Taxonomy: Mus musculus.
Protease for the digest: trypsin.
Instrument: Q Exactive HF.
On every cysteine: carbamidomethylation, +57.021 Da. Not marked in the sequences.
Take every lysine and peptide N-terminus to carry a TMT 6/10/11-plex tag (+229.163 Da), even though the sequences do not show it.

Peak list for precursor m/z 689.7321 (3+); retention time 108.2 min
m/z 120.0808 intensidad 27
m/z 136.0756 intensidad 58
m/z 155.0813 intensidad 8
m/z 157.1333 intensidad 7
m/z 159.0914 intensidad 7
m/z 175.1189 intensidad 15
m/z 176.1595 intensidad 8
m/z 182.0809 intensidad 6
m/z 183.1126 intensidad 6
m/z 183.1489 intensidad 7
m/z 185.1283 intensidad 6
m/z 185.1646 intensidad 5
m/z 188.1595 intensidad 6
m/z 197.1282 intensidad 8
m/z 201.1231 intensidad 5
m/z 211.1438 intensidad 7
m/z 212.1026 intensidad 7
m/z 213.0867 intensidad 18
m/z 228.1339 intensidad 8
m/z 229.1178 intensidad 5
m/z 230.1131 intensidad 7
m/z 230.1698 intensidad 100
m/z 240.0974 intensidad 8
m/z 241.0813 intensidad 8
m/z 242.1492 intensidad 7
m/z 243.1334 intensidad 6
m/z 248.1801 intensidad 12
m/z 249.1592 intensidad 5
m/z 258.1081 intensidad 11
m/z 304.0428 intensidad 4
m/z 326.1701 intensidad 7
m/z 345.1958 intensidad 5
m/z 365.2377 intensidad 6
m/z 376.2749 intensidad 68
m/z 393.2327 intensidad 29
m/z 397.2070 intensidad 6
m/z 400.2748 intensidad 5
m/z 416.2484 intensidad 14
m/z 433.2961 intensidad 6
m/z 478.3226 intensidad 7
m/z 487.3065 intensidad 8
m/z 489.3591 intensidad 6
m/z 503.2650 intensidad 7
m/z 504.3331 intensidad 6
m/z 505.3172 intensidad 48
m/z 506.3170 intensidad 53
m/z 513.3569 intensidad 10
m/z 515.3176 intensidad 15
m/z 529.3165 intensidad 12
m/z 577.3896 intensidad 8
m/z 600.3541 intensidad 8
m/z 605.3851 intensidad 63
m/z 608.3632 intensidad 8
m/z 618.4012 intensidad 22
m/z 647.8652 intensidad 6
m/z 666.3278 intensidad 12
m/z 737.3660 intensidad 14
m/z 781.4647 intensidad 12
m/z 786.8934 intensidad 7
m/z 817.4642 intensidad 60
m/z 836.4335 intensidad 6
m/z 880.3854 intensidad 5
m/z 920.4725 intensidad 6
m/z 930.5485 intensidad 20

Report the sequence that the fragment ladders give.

With m/z 689.7321 and charge 3+, the precursor has a neutral mass of 2066.174 Da.

The y-ion series, read from the C-terminus, with a start of 19.018 (water plus a proton):
y1 376.2749: +357.2571 = K(+229.16)
y2 505.3172: +129.0423 = E
y3 618.4012: +113.0840 = L/I
y4 781.4647: +163.0635 = Y
Remaining mass between the last y ion and MH+: 1285.72 = a stretch that the mass alone does not identify

b ladder from the N-terminus, baseline proton = 1.007:
b1 393.2327: +392.2254 = Y with the terminal +229.16
b2 506.3170: +113.0843 = L/I
b3 605.3851: +99.0681 = V
b5 817.4642: +212.0791 = a gap that may be D + P (this step gives no order)
b6 930.5485: +113.0843 = L/I

Between the cleavages of b 930.5485 and y 781.4647, by the precursor mass: 356.18 = a stretch that the mass alone does not identify

Sequence with mass gaps: YLV(212.0791 Da)L(356.18 Da)YLEK. Each L may be isoleucine.

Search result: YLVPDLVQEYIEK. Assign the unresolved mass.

- PD: calculated 212.080, observed 212.0791
- VQE: calculated 356.170, observed 356.18
The peptide's calculated mass is 2066.171 Da.

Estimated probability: 99%
Peak labels: y1 at 376.27, y2 at 505.32, y3 at 618.40, y4 at 781.46, b1 at 393.23, b2 at 506.32, b3 at 605.39, b5 at 817.46, b6 at 930.55, y2-H2O at 487.31, a1 at 365.24, a2 at 478.32, a3 at 577.39, int(VP) at 197.13, int(DL-CO) at 201.12, int(PD) at 213.09, int(VQ) at 228.13, int(DL) at 229.12, int(QE-CO) at 230.11, int(QE-H2O) at 240.10, int(IE) at 243.13, int(QE) at 258.11, int(PDL) at 326.17, imm. Y at 136.08, whole tag at 230.17